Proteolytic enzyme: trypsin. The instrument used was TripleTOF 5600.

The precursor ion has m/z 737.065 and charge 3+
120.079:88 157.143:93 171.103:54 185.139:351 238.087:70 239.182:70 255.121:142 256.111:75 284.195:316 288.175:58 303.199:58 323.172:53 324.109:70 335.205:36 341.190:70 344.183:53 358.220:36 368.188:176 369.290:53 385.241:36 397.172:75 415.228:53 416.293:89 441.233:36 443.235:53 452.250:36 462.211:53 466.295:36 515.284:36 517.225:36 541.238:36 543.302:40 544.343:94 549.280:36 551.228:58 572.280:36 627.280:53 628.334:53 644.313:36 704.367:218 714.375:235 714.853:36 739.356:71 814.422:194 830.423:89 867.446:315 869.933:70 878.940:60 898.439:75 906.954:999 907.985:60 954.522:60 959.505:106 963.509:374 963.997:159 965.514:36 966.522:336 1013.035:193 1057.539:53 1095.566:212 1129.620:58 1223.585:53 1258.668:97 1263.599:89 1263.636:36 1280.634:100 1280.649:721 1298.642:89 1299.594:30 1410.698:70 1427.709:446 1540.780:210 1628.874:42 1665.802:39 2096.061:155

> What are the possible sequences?
1) IAVIGQSLFGQEVYC[+57.0215]QLRK (confidence 99%)

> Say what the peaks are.
imm. F (120.079), b3 (284.195), y5-NH3 2+ (344.183), y3 (416.293), internal-VYC[+57.0215]Q (551.228), y13 2+ (814.422), y6 (867.446), y14-NH3 2+ (869.933), y15-NH3 2+ (898.439), y15 2+ (906.954), y16 2+ (963.509), y7 (966.522), y17 2+ (1013.035), y8 (1095.566), y10-NH3 (1263.599), y10 (1280.649), y11-NH3 (1410.698), y11 (1427.709), y12 (1540.780), b15 (1665.802), y18 (2096.061)

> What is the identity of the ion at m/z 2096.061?
The ion observed at m/z 2096.061 is y18. It represents the last 18 residues (AVIGQSLFGQEVYCQLRK), charge 1+.